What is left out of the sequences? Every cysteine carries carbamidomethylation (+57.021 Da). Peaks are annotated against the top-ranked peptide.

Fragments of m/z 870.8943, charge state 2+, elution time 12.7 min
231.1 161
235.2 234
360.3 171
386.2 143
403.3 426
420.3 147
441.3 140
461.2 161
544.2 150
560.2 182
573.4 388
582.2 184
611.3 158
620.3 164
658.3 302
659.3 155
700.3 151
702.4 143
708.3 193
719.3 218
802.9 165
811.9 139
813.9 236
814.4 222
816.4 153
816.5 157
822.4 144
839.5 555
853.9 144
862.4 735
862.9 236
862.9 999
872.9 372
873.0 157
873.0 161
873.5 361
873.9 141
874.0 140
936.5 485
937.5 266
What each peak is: 403.3 [y3 +VRE], 573.4 [y5 +AV], 702.4 [y6 +E], 839.5 [y7 +H], 420.3 [y7++], 936.5 [y8 +P], 813.9 [y14++], 658.3 [b6], 620.3 [b11++], 719.3 [b13++ +VV], 386.2 [y3-NH3], 659.3 [b6 isotope], 937.5 [y8 isotope]
Interpretation: NPTDDDFPHEAVVRE
How sure: 99%
Modified residues: none
Elemental formula: C74H109N21O28
Intensity explained: 37%
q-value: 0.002
Cleavage: one end was not made by the enzyme

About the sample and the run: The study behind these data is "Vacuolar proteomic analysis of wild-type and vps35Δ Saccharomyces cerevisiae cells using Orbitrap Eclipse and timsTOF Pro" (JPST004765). organism=Saccharomyces cerevisiae. Conditions of this sample: strain: BY4741; material: isolated vacuoles; genotype: vps35 deletion; time: stationary phase. The sample was digested using trypsin. Fragments were measured at unit resolution, so match them within 0.5 m/z.